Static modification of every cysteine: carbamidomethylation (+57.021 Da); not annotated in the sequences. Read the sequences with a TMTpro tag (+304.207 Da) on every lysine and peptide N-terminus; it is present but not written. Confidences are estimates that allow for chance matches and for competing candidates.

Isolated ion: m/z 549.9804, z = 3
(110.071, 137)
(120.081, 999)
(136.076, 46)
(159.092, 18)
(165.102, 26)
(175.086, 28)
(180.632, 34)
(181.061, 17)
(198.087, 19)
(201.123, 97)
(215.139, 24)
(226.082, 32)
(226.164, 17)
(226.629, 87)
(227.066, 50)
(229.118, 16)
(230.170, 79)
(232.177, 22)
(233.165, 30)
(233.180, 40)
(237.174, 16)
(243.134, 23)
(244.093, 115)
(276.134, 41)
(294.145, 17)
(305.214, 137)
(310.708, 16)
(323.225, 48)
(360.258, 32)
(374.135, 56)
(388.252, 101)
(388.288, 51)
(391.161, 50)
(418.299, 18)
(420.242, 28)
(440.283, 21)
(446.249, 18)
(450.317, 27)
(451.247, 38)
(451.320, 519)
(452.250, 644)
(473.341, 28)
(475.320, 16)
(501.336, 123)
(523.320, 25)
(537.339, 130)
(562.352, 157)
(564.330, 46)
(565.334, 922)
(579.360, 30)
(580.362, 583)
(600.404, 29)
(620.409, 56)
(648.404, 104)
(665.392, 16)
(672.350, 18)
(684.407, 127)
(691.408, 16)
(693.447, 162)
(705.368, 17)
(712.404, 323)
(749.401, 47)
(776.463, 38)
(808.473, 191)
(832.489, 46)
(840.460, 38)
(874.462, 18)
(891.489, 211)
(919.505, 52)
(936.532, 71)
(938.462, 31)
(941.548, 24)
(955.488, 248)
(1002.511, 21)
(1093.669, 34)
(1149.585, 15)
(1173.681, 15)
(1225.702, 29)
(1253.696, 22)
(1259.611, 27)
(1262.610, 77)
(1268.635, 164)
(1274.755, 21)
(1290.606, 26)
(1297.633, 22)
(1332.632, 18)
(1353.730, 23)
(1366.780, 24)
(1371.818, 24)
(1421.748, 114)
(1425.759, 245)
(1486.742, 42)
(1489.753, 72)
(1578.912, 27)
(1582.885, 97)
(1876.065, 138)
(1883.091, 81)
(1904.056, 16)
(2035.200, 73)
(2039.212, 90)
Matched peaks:
Imm-F: 120.081
b2: 565.334
b1: 452.250
y2: 580.362
y1: 451.320
b3: 712.404
b5: 955.488
b5-CH4SO: 891.489
y4: 808.473
y3: 693.447
y2-H2O: 562.352
intact tag: 305.214
a2: 537.339
a3: 684.407
b2-CH4SO: 501.336
int. QD: 244.093
b3-CH4SO: 648.404
int. DL-CO: 201.123
y5: 936.532
y5-NH3: 919.505
int. FQD: 391.161
int. FQ: 276.134
b4: 840.460
b4-CH4SO: 776.463
b5-NH3: 938.462
int. LE-CO: 215.139
int. LE: 243.134
y1++: 226.164
int. DL: 229.118
Putative IDs: {"M[Oxidation]LFQDLEK": "almost certain, 99%"}
PTMs: oxidation on M1 | Formula: C62[13C]14H124N12[15N]4O21S | Theoretical neutral mass: 1646.9199 Da | Bonds covered: 7 of 7 | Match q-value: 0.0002 | Source protein: Glutamate receptor 1 (Gria1, P19490) | Protein's organism: Rattus norvegicus

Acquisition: Sample source (organism): Rattus norvegicus. Proteins were proteolysed with trypsin. Tandem mass spectra were obtained on Q Exactive HF.